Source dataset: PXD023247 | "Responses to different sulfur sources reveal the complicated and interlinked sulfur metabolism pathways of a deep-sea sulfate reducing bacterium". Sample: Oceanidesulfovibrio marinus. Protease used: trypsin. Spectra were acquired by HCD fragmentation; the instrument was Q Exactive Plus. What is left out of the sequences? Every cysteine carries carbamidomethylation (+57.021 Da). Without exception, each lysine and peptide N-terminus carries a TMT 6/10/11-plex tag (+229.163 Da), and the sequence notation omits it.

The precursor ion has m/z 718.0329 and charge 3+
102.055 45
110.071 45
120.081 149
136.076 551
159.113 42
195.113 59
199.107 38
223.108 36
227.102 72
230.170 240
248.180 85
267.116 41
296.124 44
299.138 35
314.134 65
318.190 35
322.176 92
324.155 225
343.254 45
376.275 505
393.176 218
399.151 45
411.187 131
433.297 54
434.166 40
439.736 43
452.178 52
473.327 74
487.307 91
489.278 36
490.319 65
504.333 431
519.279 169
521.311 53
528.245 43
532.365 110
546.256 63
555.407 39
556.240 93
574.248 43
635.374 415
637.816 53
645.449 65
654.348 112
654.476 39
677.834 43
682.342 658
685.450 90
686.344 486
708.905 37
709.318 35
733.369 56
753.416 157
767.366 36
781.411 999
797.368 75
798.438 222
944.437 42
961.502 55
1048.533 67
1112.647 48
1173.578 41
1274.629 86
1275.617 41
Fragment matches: y1 (376.275); y2 (504.333); y3 (635.374); y3^2 (318.190); y4 (798.438); y5 (961.502); y6 (1048.533); y8 (1274.629); y8^2 (637.816); y9^2 (686.344); b3 (519.279); b4 (682.342); b5 (781.411); y2-NH3 (487.307); y9-NH3^2 (677.834); b9-H2O (1173.578); a4 (654.348); a5 (753.416); int(PP) (195.113); int(PE-CO) (199.107); int(PE) (227.102); int(PES-H2O) (296.124); int(PES) (314.134); int(PPE) (324.155); int(PPES) (411.187); int(PPESY) (574.248); immonium E (102.055); immonium Y (136.076); whole tag (230.170)
Leading candidate: GTMYVPPESYYMQK
Confidence in the match: 99%
Calculated monoisotopic mass: 2151.0786 Da | Mass error: -0.8 ppm | Intensity explained: 74% | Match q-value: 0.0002 | Measured neutral mass: 2151.077 Da